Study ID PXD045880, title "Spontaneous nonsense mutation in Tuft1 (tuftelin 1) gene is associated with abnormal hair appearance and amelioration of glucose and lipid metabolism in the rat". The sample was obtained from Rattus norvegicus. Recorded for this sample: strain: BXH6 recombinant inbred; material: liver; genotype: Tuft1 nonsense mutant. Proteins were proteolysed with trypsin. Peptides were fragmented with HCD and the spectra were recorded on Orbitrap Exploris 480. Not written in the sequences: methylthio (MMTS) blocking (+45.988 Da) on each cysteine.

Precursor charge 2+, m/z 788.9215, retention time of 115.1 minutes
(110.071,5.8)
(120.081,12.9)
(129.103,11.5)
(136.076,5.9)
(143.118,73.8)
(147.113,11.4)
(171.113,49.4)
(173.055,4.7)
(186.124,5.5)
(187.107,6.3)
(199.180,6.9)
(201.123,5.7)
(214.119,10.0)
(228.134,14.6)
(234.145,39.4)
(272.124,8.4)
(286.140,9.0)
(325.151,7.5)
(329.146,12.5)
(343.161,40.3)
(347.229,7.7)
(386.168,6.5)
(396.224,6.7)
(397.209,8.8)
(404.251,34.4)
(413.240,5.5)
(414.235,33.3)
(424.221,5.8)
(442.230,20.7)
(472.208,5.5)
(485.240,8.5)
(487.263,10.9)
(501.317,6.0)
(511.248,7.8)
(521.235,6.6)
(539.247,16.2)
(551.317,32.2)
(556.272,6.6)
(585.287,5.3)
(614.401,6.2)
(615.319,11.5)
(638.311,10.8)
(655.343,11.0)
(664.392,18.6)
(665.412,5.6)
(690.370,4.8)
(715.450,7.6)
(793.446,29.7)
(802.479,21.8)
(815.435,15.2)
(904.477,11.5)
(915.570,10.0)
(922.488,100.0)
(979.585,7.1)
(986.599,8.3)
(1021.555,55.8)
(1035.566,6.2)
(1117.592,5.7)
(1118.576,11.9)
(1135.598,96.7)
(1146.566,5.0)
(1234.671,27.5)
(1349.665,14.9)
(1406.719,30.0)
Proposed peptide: GLGDVNVEELFGISK
Confidence in the match: high, 99%
Modifications: none; Precursor error: +8.9 ppm; Bond coverage: 12 of 14; Precursor neutral mass: 1575.828 Da
Peak identities: 120.08 (imm F); 129.10 (y1-H2O); 143.12 (a2); 147.11 (y1); 171.11 (b2); 173.06 (int GD); 186.12 (int VN-CO); 201.12 (int IS); 214.12 (int VN); 228.13 (b3); 234.15 (y2); 272.12 (int GDV); 286.14 (int LGD); 325.15 (b4-H2O); 329.15 (int DVN); 343.16 (b4); 347.23 (y3); 386.17 (int GDVN); 404.25 (y4); 414.24 (a5); 424.22 (b5-H2O); 442.23 (b5); 539.25 (b6-NH3); 551.32 (y5); 556.27 (b6); 638.31 (b7-NH3); 655.34 (b7); 793.45 (y7); 904.48 (y8-H2O); 922.49 (y8); 1021.56 (y9); 1117.59 (y10-H2O); 1118.58 (y10-NH3); 1135.60 (y10); 1234.67 (y11); 1406.72 (y13)